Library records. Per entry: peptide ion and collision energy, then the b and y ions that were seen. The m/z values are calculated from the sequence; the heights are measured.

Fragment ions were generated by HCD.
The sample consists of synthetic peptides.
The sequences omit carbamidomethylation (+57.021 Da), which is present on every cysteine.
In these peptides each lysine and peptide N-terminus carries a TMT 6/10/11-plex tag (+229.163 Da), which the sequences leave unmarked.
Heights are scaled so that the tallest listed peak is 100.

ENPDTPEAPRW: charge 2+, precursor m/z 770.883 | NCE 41
205.097 14 y1
359.213 54 b1
458.251 27 y3
473.256 68 b2
529.288 43 y4
685.335 100 b4
755.383 29 y6
786.383 39 b5
856.431 82 y7
1012.478 26 b7
1068.511 18 y9
1182.554 16 y10

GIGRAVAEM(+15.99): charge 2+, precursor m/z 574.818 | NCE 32
166.053 26 y1
287.192 6 b1
295.096 6 y2
307.203 7 b4^2
342.721 4 b5^2
366.133 6 y3
392.256 10 b6^2
400.276 5 b2
427.774 18 b7^2
457.297 3 b3
492.295 100 b8^2
749.361 4 y7
783.504 3 b6
854.541 5 b7
983.584 11 b8

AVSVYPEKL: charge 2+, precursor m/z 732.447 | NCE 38
132.102 5 y1
301.207 83 b1
400.276 39 b2
487.308 62 b3
489.360 28 y2
586.376 55 b4
618.402 11 y3
666.900 23 b8^2
715.455 100 y4
749.440 58 b5
878.518 44 y5
975.535 10 b7
977.587 9 y6
1064.619 25 y7
1163.687 12 y8

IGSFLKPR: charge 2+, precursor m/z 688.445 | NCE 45
175.119 100 y1
272.172 39 y2
343.254 41 b1
400.276 18 b2
445.295 6 y5^2
487.308 35 b3
517.321 23 y7^2
552.863 7 b6^2
629.430 8 y3
634.376 37 b4
747.460 22 b5
889.582 6 y5
976.614 8 y6
1033.636 38 y7
1201.771 20 b7

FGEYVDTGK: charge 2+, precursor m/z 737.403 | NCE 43
376.276 27 y1
377.239 47 b1
433.297 38 y2
434.260 32 b2
534.345 72 y3
563.303 100 b3
649.372 26 y4
726.366 44 b4
748.440 13 y5
825.434 12 b5
911.504 6 y6
940.461 37 b6
1040.546 1 y7
1041.509 3 b7
1097.568 8 y8
1098.531 3 b8

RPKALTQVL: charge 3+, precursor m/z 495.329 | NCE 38
132.102 49 y1
193.639 7 b1^2
231.170 23 y2
386.271 15 b1
420.795 5 b3^2
456.313 9 b4^2
512.855 21 b5^2
563.379 58 b6^2
627.408 100 b7^2
676.943 5 b8^2
1098.708 4 y8
1125.751 4 b6

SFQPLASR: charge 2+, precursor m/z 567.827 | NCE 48
175.119 100 y1
262.151 17 y2
272.166 4 y5^2
317.202 66 b1
333.188 12 y3
446.272 9 y4
464.271 64 b2
543.325 23 y5
592.329 88 b3
671.383 3 y6
689.382 4 b4
802.466 4 b5
818.452 4 y7
873.503 1 b6

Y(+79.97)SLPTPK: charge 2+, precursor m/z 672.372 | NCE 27
376.276 8 y1
473.328 100 y2
560.232 14 b2
574.376 5 y3
671.429 88 y4
673.316 68 b3
784.513 7 y5
871.416 33 b5
871.545 4 y6

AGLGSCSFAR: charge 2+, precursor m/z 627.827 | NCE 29
175.119 97 y1
246.156 6 y2
301.207 59 b1
358.229 22 b2
471.313 53 b3
480.257 9 y4
528.334 15 b4
615.366 22 b5
727.319 5 y6
775.397 24 b6
784.341 71 y7
862.429 69 b7
897.425 15 y8
954.446 100 y9
1009.497 60 b8
1080.535 81 b9

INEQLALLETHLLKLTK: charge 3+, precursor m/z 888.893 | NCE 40
343.254 59 b1
376.276 100 y1
457.297 22 b2
477.323 41 y2
530.878 15 y5^2
586.340 19 b3
587.420 15 y6^2
590.407 41 y3
655.950 10 y7^2
706.474 24 y8^2
714.398 67 b4
827.482 62 b5
898.520 77 b6
947.665 24 y4
1011.604 61 b7
1060.749 36 y5
1124.688 22 b8
1173.833 29 y6
1253.730 29 b9
1354.778 14 b10

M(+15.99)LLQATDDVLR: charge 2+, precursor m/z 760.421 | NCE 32
175.119 67 y1
288.203 8 y2
377.206 23 b1
387.271 100 y3
490.290 16 b2
502.298 86 y4
603.374 18 b3
617.325 8 y5
718.373 10 y6
731.432 15 b4
789.410 26 y7
802.469 10 b5
903.517 3 b6
917.469 28 y8
1018.544 11 b7
1030.553 39 y9
1133.571 27 b8
1143.637 37 y10
1232.639 9 b9
1345.724 7 b10

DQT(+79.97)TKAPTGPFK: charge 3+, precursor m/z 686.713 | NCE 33
310.702 3 y3^2
339.213 2 y4^2
345.197 37 b1
376.276 26 y1
438.263 12 y6^2
473.256 15 b2
473.782 2 y7^2
523.344 4 y2
556.791 29 b5^2
592.310 73 b6^2
620.397 24 y3
652.411 24 y8^2
677.418 34 y4
691.360 6 b8^2
702.934 100 y9^2
719.871 4 b9^2
778.466 9 y5
793.441 4 y10^2
875.519 59 y6
946.556 16 y7

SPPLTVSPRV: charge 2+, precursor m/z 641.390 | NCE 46
317.202 100 b1
371.240 25 y3
414.255 11 b2
458.272 21 y4
557.341 15 y5
624.392 36 b4
658.388 23 y6
725.440 34 b5
771.472 16 y7
824.508 11 b6
868.525 27 y8
911.540 5 b7
965.578 35 y9